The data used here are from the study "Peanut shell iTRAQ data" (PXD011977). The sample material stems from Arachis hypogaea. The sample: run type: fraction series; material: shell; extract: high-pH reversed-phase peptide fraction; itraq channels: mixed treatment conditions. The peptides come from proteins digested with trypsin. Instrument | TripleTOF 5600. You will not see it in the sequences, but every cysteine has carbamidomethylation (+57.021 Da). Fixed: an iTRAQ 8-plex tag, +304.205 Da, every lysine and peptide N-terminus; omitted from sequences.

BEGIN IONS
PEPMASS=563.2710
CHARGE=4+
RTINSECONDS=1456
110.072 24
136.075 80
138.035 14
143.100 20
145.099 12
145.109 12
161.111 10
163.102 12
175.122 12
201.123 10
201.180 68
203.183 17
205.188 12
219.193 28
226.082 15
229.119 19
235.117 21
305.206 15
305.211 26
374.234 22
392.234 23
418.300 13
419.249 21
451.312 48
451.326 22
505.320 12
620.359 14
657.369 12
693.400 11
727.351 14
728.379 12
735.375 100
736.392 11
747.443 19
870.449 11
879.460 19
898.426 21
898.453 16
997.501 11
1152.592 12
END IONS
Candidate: SLDDYVENMGENQK (probable)
Calculated mass: 2249.1095 Da
Mass error: -24.3 ppm
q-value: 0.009
Order taken from the database: E7-M9, G10-E11, N12-Q13
Assignments:
Y immonium: 136.075
whole tag: 305.211
b1: 392.234
y1: 451.312
b2: 505.320
b3: 620.359
y3: 693.400
b4: 735.375
y5: 879.460
b5: 898.453
b6: 997.501